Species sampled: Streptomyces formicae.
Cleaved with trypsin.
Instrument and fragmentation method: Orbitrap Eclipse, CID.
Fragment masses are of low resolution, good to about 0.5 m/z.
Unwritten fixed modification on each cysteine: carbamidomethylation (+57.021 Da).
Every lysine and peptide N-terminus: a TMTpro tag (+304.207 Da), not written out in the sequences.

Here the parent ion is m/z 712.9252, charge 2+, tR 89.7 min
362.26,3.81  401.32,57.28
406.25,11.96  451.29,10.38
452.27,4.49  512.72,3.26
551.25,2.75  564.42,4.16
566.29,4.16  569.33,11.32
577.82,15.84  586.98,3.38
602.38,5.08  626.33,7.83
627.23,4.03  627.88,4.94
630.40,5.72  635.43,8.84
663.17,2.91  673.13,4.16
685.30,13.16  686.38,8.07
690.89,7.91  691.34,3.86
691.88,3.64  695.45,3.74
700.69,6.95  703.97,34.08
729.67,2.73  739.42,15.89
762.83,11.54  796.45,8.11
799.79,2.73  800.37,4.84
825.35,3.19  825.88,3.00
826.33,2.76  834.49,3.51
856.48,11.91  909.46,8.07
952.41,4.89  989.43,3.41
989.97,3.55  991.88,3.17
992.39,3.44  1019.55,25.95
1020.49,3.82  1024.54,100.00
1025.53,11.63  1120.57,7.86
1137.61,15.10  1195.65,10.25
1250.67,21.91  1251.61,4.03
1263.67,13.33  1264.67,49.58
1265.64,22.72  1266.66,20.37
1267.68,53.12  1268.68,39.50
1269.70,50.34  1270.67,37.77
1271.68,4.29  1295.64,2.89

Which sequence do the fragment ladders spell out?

Taking the precursor at m/z 712.9252 with its charge of 2+, we get a neutral mass of 1423.836 Da.

y ladder, read from the C-terminal end, beginning with water plus a proton (19.018):
y ion 401.32: +382.30 = an open gap
y ion 686.38: +285.06 = a gap that fits E + R, or V + W (order open)
y ion 856.48: +170.10 = a gap that fits A + V, or G + L/I (order open)
y ion 1019.55: +163.07 = Y
Step from the final y ion to the whole peptide (MH+): 405.29 = T with the terminal +304.21

The b ions, taken from the N-terminus, build up from a proton (1.007):
b1 406.25: +405.24 = T with the terminal +304.21
b2 569.33: +163.08 = Y
b3 626.33: +57.00 = G
b4 739.42: +113.09 = L/I
b5 796.45: +57.03 = G
b6 909.46: +113.01 = L/I
b7 1024.54: +115.08 = D
b8 1137.61: +113.07 = L/I
b9 1250.67: +113.06 = L/I
The whole peptide (MH+ - H2O) lies 156.16 above the last b ion, matching R

With a calculated mass of 1423.836 Da, TYGLGLDLLR is the matched peptide. Caveat: nothing in these steps tells L from I.

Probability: 99%
Peak labels: 1024.54 is b7+ | 401.32 is y3+ | 703.97 is precursor-H2O++ | 1019.55 is y9+ | 1250.67 is b9+ | 739.42 is b4+ | 1137.61 is b8+ | 406.25 is b1+ | 856.48 is y8+ | 1025.53 is b7+ isotope | 569.33 is b2+ | 796.45 is b5+ | 686.38 is y6+ | 909.46 is b6+ | 626.33 is b3+ | 627.23 is b3+ isotope | 1251.61 is b9+ isotope | 1020.49 is y9+ isotope | 551.25 is b2-H2O+